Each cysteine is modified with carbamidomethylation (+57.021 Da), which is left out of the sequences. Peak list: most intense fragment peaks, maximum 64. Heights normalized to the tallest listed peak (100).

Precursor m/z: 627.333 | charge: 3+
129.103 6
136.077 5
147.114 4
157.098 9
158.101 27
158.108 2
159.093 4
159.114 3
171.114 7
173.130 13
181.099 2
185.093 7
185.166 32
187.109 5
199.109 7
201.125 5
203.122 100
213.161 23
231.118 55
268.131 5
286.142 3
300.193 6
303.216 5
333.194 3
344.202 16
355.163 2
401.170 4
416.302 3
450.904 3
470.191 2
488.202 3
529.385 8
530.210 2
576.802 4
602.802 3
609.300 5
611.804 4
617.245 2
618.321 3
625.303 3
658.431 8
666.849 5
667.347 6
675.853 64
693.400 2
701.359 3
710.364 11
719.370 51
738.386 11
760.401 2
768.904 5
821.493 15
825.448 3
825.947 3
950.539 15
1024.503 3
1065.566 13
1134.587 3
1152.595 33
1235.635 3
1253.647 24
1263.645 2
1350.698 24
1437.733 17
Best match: MVLVSPTSDEYELLRK
Estimated probability: 0.99
Lower-ranked matches: n/a
Mods: none | Calculated mass: 1878.9761 Da | Explained intensity: 86% | From protein: GTP-binding protein 1 (LOC113504522, A0A7E5WPH0) | Location: 34-49 | Taxon: Trichoplusia ni | Neutral mass: 1878.977 Da | Stretches of unproven order: M1-V2
Fragment assignments: y1-H2O 129.10; imm Y 136.08; y1 147.11; internal SP-CO 157.10; internal VS-CO 159.11; internal PT-CO 171.11; internal PT-H2O 181.10; internal SP 185.09; internal VL-CO 185.17; internal VS 187.11; internal PT 199.11; a2 203.12; internal VL 213.16; b2 231.12; internal SPT-H2O 268.13; internal SPT 286.14; internal LVS 300.19; y2 303.22; b3 344.20; internal PTSD 401.17; y3 416.30; y4 529.39; internal PTSDE 530.21; y9++ 576.80; y10-H2O++ 618.32; y5 658.43; y11-H2O++ 666.85; y11-H2O++ isotope 667.35; y11++ 675.85; y12-H2O++ 710.36; y12++ 719.37; y13++ 768.90; y6 821.49; y14++ 825.45; y14++ isotope 825.95; y7 950.54; y8 1065.57; y9-H2O 1134.59; y9 1152.60; y10-H2O 1235.64; y10 1253.65; y11 1350.70; y12 1437.73

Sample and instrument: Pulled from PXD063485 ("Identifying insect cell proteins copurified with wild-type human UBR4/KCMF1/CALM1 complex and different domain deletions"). Sample from Trichoplusia ni. Sample details: strain: High Five cells; material: purified recombinant human UBR4/KCMF1/CALM1 complex with copurified insect proteins; extract: HisTrap affinity and size-exclusion purification. Protein digestion was performed with trypsin. Mass spectrometer Orbitrap Exploris 480, fragmentation HCD.